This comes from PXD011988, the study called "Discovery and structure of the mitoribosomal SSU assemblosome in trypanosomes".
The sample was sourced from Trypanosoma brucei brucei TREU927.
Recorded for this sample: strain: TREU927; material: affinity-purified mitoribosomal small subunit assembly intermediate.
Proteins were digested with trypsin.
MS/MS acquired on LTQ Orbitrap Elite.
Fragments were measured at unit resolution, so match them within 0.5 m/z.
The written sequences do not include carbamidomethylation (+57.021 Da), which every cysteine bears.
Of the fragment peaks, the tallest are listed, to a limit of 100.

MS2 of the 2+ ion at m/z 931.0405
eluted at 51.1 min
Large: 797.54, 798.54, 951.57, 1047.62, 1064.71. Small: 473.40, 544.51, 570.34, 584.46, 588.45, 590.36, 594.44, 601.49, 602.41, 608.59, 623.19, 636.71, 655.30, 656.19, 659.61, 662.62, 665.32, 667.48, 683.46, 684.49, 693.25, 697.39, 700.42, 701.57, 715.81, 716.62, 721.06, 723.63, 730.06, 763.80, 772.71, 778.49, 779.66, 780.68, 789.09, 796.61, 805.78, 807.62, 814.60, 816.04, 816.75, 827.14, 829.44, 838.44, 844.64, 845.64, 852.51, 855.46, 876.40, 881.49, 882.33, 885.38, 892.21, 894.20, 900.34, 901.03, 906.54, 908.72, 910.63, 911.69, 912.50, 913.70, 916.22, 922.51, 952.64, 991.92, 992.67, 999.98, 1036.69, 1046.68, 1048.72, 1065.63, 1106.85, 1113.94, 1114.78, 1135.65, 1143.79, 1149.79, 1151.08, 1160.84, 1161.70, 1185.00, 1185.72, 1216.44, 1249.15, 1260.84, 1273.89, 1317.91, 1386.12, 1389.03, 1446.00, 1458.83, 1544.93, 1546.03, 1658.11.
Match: VMATGQLLHIPVGAGVLGK
How sure: almost certain
Elemental formula: C84H145N23O22S; Error: +0.5 ppm; Share of listed intensity explained: 58%; Bonds covered: 15 of 18; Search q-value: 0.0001; Observed mass: 1860.066 Da
Assignments:
473.40 y5+
544.51 y6+
570.34 b6-H2O+
584.46 y7-NH3+
588.45 b6+
601.49 y7+
684.49 b7-NH3+
700.42 y8+
730.06 y15++
780.68 y16++
796.61 b8-H2O+
797.54 y9+
798.54 y9+ isotope
814.60 b8+
816.04 y17++
910.63 y10+
911.69 y10+ isotope
951.57 b9+
952.64 b9+ isotope
1036.69 a10+
1046.68 b10-H2O+
1047.62 y11+ or b10-NH3+
1064.71 b10+
1065.63 b10+ isotope
1160.84 y12+
1260.84 b12+
1273.89 y13+
1317.91 b13+
1446.00 b15+
1544.93 b16+
1546.03 b16+ isotope
1658.11 b17+